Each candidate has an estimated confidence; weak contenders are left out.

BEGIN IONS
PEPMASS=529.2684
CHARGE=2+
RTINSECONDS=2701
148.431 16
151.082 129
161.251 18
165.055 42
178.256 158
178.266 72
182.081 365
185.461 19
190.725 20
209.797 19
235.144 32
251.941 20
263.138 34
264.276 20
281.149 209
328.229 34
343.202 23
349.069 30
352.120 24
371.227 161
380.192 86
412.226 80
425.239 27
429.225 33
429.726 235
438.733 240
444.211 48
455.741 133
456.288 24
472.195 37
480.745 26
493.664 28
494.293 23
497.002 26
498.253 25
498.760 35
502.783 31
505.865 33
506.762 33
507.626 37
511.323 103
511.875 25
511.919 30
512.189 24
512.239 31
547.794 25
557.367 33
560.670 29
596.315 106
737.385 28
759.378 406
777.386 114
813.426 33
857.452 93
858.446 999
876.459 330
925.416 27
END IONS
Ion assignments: 182.081 y(1); 281.149 y(2); 444.211 y(3); 857.452 y(7); 429.225 y(7)²⁺; 777.386 b(7); 876.459 b(8); 438.733 b(8)²⁺; 263.138 y(2)-H2O; 455.741 y(8)-H2O²⁺; 596.315 b(6)-H2O; 759.378 b(7)-H2O; 380.192 b(7)-H2O²⁺; 858.446 b(8)-H2O; 429.726 b(8)-H2O²⁺
Possible peptides:
#1 EASGRIYVY (prob. 0.95)
PTMs: none | Calculated monoisotopic mass: 1056.5240 Da | Precursor error: -1.7 ppm | Intensity explained: 67% | Cleavages seen: 4 of 8 | Source protein: Rap guanine nucleotide exchange factor 5 (RAPGEF5, Q92565) | Precursor neutral mass: 1056.522 Da

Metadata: The sample was taken from Homo sapiens. Experimental condition: material: brain tumor tissue; clinical group: medulloblastoma; extract: HLA class I immunoprecipitation (W6/32). There was no protease digestion in this experiment. The fragmentation method was CID, and the measurements were made on Orbitrap Fusion Lumos.